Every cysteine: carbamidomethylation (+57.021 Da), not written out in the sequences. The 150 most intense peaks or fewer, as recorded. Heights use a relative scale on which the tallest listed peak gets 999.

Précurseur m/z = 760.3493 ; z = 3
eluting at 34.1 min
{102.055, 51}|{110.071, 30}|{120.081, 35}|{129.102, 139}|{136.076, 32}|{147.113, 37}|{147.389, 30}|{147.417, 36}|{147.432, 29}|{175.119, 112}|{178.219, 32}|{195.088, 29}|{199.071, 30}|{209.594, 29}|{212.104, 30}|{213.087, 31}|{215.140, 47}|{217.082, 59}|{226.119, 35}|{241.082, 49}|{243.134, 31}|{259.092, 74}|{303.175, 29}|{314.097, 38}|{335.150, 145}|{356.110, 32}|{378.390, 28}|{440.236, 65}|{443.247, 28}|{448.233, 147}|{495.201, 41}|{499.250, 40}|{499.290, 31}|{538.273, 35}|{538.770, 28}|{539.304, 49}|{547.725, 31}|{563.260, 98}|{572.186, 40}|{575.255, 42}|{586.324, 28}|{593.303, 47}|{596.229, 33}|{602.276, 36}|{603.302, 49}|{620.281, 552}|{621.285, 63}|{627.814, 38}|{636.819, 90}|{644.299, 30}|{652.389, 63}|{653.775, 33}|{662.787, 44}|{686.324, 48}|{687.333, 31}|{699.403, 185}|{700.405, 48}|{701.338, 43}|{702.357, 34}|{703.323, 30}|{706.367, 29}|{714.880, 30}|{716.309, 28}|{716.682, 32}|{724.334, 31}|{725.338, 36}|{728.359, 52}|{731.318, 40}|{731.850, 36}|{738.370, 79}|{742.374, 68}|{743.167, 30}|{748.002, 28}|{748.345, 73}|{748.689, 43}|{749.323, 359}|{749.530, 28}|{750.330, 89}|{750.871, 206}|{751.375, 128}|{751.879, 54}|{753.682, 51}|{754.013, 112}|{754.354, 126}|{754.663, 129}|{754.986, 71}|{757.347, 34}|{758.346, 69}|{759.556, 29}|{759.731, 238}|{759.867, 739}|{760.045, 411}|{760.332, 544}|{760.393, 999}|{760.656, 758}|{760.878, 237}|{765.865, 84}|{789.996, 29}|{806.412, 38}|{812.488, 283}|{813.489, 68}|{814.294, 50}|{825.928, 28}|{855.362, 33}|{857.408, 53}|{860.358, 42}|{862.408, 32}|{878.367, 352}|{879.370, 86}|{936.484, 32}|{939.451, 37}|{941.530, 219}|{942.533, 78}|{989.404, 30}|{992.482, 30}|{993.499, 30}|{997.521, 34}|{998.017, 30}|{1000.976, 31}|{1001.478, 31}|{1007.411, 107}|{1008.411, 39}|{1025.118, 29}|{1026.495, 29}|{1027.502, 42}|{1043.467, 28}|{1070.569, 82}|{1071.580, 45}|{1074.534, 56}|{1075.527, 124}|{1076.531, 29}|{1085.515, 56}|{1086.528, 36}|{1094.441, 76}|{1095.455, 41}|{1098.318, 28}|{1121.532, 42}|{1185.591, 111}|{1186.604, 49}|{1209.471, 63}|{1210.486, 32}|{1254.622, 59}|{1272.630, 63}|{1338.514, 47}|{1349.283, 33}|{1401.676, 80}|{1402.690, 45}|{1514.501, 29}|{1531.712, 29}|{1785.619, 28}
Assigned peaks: y5 at 620.281, y6 at 749.323, y7 at 878.367, b7 at 812.488, b8 at 941.530, b6 at 699.403, y3 at 448.233, y2 at 335.150, y1 at 175.119, b10 at 1185.591, y8 at 1007.411, y4 at 563.260, b11(2+) at 636.819, y6 13C at 750.330, y7 13C at 879.370, b13(2+) at 765.865, b9 at 1070.569, b12 at 1401.676, b8 13C at 942.533, y9 at 1094.441, int. EE at 259.092, b7 13C at 813.489, y10 at 1209.471, b11 at 1272.630, y5 13C at 621.285, b11-18 at 1254.622, int. ES at 217.082, Imm-E at 102.055, int. EE-18 at 241.082, b10 13C at 1186.604, b6 13C at 700.405, b10(2+) at 593.303, y11 at 1338.514, int. LE-28 at 215.140, b12 13C at 1402.690, b9 13C at 1071.580, b12(2+) at 701.338, y7-18 at 860.358, y8-18(2+) at 495.201, y6-18 at 731.318, y8 13C at 1008.411, b11-18(2+) at 627.814, y5-18 at 602.276, b13-17(2+) at 757.347, y10-18(2+) at 596.229, int. LE at 243.134, b4 at 499.290, y9(2+) at 547.725, y8-18 at 989.404, int. ES-18 at 199.071, int. ESLL at 443.247, b5 at 586.324
Candidates:
- KLQESLLEEDSEEEGDLCR - 0.99
PTMs: only the fixed ones | Bonds covered: 15 of 18 | Precursor neutral mass: 2278.026 Da | Stretches of unproven order: K1-E4

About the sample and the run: Experimental condition: run type: standard. The peptide ions were fragmented by HCD. Origin: chemical peptide synthesis.